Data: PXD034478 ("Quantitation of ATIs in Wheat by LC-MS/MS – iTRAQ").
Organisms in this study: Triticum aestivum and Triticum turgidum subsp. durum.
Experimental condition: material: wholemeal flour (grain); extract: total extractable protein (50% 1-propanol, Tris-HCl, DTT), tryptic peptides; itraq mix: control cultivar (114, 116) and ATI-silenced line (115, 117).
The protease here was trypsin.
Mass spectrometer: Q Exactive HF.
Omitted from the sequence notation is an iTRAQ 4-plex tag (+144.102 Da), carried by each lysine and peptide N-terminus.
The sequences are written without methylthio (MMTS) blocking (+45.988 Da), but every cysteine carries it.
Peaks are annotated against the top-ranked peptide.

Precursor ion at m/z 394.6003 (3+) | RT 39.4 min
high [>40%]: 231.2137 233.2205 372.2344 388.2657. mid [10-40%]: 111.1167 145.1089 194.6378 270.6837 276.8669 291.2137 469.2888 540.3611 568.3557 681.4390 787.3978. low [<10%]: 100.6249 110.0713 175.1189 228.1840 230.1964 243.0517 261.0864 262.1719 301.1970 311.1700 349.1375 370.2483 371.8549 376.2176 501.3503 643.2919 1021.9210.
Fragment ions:
291.2137,y1
388.2657,y2
194.6378,y2^2
501.3503,y3
372.2344,b2
469.2888,b3
568.3557,b4
681.4390,b5
230.1964,a1
540.3611,a4
311.1700,internal NPV
145.1089,intact tag
Peptide call: INPVLLPK (secure, 99%)
Modified residues: only the fixed ones
Formula: C51[13C]6H100N12[15N]2O12
Precursor error: +0.3 ppm
Cleavages seen: 6 of 7
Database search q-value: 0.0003
Precursor neutral mass: 1180.779 Da